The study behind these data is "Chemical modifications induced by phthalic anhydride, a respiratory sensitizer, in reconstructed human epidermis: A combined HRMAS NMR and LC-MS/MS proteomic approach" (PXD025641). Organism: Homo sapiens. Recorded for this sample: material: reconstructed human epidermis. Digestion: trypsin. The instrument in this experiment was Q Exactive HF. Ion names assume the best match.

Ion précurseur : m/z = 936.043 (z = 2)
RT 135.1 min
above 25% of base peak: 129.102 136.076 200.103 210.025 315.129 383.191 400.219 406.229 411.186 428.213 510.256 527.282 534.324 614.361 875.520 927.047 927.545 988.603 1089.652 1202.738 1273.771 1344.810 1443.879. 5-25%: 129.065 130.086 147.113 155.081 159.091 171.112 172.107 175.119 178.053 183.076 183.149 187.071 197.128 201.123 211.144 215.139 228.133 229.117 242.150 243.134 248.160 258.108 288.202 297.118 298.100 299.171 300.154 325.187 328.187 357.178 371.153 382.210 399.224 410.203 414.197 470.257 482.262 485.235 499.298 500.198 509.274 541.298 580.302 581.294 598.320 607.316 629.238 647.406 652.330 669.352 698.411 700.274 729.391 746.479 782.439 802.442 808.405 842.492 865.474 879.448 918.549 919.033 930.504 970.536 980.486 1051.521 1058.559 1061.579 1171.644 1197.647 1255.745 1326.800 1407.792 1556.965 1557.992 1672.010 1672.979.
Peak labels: 147.113 y1, 248.160 y2, 406.229 y4, 534.324 y5, 647.406 y6, 746.479 y7, 875.520 y8, 988.603 y9, 1089.652 y10, 1202.738 y11, 1273.771 y12, 1344.810 y13, 1443.879 y14, 1556.965 y15, 200.103 b2, 315.129 b3, 428.213 b4, 527.282 b5, 598.320 b6, 669.352 b7, 782.439 b8, 129.102 y1-H2O, 130.086 y1-NH3, 1326.800 y13-H2O, 183.076 b2-NH3, 297.118 b3-H2O, 298.100 b3-NH3, 410.203 b4-H2O, 411.186 b4-NH3, 509.274 b5-H2O, 510.256 b5-NH3, 580.302 b6-H2O, 581.294 b6-NH3, 652.330 b7-NH3, 865.474 b9-H2O, 172.107 a2, 400.219 a4, 927.047 p-H2O²⁺, 171.112 internal-VA, 187.071 internal-AD, 197.128 internal-LT-H2O, 201.123 internal-DI-CO, 215.139 internal-LT, 229.117 internal-DI, 242.150 internal-VAA, 243.134 internal-LE, 300.154 internal-ADI, 328.187 internal-DIV, 399.224 internal-ADIV, 927.545 p-H2O²⁺+i
Plausible peptides:
* QADIVAALTLEVLKGTTK [0.99]
Mods: none
Formula: C83H147N21O27
Calculated mass: 1870.0775 Da
Intensity explained: 69%
Bonds covered: 15 of 17
Organism: Homo sapiens